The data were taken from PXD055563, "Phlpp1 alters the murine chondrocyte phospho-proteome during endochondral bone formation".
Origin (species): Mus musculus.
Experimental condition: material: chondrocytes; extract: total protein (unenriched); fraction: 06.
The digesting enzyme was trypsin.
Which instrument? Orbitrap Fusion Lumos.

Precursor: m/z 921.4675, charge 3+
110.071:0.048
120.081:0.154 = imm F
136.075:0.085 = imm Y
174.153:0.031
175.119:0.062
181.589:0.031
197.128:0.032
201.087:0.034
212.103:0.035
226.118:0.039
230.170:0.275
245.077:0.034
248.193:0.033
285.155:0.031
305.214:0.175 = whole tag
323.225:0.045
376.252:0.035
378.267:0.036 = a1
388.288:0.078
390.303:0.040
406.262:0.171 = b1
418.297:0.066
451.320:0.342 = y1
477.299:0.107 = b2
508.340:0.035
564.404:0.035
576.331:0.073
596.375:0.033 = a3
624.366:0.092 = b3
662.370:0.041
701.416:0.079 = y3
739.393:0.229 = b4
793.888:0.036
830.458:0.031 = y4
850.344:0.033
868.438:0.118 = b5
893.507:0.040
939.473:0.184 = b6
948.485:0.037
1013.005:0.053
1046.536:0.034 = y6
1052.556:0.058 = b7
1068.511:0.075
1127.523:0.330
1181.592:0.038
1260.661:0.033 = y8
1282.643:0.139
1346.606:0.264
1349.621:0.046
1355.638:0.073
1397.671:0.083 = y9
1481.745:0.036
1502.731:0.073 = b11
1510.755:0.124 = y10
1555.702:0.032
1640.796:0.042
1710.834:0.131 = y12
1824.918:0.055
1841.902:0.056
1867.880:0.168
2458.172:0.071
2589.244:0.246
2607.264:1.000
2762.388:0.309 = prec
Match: [TMTpro]-TAFDEAIAELDTLSEESYK[TMTpro] with a sodium ion in place of a proton (+21.982 Da) (unlocalised) 90%
Species: Mus musculus; Measured neutral mass: 2761.381 Da